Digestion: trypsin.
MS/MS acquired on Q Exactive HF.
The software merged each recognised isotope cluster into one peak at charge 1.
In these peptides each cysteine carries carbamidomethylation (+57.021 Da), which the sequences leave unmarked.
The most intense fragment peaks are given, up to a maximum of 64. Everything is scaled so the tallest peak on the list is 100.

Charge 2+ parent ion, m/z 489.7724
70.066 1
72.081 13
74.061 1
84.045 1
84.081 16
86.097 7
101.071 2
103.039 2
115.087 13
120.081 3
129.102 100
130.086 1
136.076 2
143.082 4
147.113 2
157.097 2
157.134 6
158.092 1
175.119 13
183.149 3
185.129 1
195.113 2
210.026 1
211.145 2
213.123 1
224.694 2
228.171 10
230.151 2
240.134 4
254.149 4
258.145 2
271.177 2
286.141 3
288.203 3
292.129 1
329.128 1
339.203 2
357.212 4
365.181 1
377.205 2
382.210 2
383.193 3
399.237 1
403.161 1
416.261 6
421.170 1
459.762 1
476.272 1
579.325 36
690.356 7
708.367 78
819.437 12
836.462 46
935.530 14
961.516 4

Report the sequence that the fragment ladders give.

Precursor m/z = 489.7724, charge = 2+, neutral mass = 977.530 Da.

The y series is read from the C-terminus and starts from water plus a proton (19.018):
y1 175.119: +156.101 = R
y2 288.203: +113.084 = L/I
y3 416.261: +128.058 = Q
y4 579.325: +163.064 = Y
y5 708.367: +129.042 = E
y6 836.462: +128.095 = K
From the last y ion to the intact peptide (MH+): 142.08 = a mass that would fit A + A

b series, reading in from the N-terminus, initial value a proton (1.007):
b(n) 143.082: +142.075 = a mass that would fit A + A
b(n) 271.177: +128.095 = K

Putting the steps together: [gap 142.075]KEYQLR. This is not a full sequence. L stands for leucine or isoleucine, which have the same mass.

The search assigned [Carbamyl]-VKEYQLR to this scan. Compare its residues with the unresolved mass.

142.075 = [Carbamyl]-V (calculated 142.074)
Peptide mass: 977.529 Da (calculated).

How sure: 85%
Peaks accounted for: y_5 (708.367), y_6 (836.462), y_4 (579.325), immonium K-NH3 (84.081), a_1 (115.087), immonium V (72.081), y_1 (175.119), y_6-NH3 (819.437), immonium L/I (86.097), y_5-H2O (690.356), y_3 (416.261), b_2-NH3 (254.149), int KE-H2O (240.134), b_1 (143.082), b_3-NH3 (383.193), y_2 (288.203), int KE (258.145), int KE-CO (230.151), b_2 (271.177), b_3-H2O (382.210), immonium Y (136.076), immonium Q (101.071), y_1-NH3 (158.092), int EYQ-H2O (403.161), y_3-NH3 (399.237), immonium E-H2O (84.045), int EYQ (421.170), int YQ (292.129)